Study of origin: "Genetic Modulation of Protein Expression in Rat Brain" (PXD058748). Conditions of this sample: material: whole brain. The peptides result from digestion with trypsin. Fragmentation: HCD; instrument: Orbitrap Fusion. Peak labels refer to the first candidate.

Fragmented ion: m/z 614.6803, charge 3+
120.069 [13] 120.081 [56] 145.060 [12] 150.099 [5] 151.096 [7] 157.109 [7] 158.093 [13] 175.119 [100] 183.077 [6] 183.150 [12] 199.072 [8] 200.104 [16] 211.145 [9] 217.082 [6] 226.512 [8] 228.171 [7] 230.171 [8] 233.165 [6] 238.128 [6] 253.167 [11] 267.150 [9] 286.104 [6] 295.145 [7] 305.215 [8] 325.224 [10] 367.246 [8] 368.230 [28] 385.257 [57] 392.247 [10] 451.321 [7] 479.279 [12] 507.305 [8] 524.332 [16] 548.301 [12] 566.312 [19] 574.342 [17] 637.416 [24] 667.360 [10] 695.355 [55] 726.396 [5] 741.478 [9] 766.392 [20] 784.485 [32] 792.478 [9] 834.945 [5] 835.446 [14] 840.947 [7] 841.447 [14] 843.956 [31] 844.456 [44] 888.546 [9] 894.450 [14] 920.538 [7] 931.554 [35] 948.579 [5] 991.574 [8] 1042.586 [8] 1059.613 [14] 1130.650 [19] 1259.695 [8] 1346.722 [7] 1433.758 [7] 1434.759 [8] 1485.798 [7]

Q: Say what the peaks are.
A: 175.119 -> y1; 385.257 -> y3; 948.579 -> y7; 574.342 -> y9 2+; 392.247 -> b1; 479.279 -> b2; 566.312 -> b3; 695.355 -> b4; 766.392 -> b5; 894.450 -> b6; 157.109 -> y1-H2O; 158.093 -> y1-NH3; 367.246 -> y3-H2O; 368.230 -> y3-NH3; 524.332 -> y4-NH3; 637.416 -> y5-NH3; 784.485 -> y6-NH3; 931.554 -> y7-NH3; 1059.613 -> y8-NH3; 1130.650 -> y9-NH3; 1259.695 -> y10-NH3; 1346.722 -> y11-NH3; 1433.758 -> y12-NH3; 548.301 -> b3-H2O; 667.360 -> a4; 183.150 -> int. PL-CO; 199.072 -> int. SE-H2O; 200.104 -> int. AQ; 211.145 -> int. PL; 217.082 -> int. SE; 267.150 -> int. FF-CO; 295.145 -> int. FF; 120.081 -> imm(F); 305.215 -> tag ion; 1434.759 -> y12-NH3 isotope

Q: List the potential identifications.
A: [+304.2071]-SSSEAQFFLRPLR (confident, 99%)

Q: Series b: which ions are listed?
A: b1, b2, b3, b4, b5 and b6.

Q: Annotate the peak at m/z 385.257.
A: That's y3 at m/z 385.257, in other words the last 3 residues (PLR), charge 1+.